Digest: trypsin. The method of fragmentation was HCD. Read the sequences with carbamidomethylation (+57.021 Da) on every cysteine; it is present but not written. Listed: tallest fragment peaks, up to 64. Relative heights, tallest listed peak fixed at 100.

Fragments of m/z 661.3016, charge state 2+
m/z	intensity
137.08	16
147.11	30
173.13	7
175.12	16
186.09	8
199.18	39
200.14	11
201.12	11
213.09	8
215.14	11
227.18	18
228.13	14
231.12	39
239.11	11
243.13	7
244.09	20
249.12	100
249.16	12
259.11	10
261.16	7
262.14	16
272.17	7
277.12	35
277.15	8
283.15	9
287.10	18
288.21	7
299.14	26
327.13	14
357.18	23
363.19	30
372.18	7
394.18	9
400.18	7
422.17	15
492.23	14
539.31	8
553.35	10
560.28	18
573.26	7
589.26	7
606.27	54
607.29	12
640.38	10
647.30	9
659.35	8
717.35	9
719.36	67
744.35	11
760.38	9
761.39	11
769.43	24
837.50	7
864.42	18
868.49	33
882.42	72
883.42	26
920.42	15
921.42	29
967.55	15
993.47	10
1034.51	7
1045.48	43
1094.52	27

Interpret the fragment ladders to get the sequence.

Precursor at m/z 661.3016 and 2+, hence neutral mass 1320.589 Da.

y ladder from the C-terminus, baseline water + proton = 19.018:
y1 147.11: +128.09 = K
y2 262.14: +115.03 = D
y3 363.19: +101.05 = T
y4 492.23: +129.04 = E
y5 606.27: +114.04 = N
y6 719.36: +113.09 = L/I
y7 882.42: +163.06 = Y
y8 1045.48: +163.06 = Y
From the last y ion to the intact peptide (MH+): 276.12 = a gap (could be E + F, in either order)

Putting the steps together: [gap 276.12]YYLNETDK. This is not a full sequence. Read L as L or I.

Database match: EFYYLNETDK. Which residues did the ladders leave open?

- EF: calculated 276.111, observed 276.12
Whole peptide: calculated 1320.587 Da, measured 1320.589.

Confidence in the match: 0.99
Explained peaks: y1 at 147.11; y2 at 262.14; y3 at 363.19; y4 at 492.23; y5 at 606.27; y6 at 719.36; y7 at 882.42; y8 at 1045.48; b2 at 277.12; y7-H2O at 864.42; b2-H2O at 259.11; b3-H2O at 422.17; a2 at 249.12; int. LN-CO at 200.14; int. LN at 228.13; int. NE at 244.09; int. YL-CO at 249.16; int. YL at 277.15; int. YY-CO at 299.14; int. YY at 327.13; int. LNE at 357.18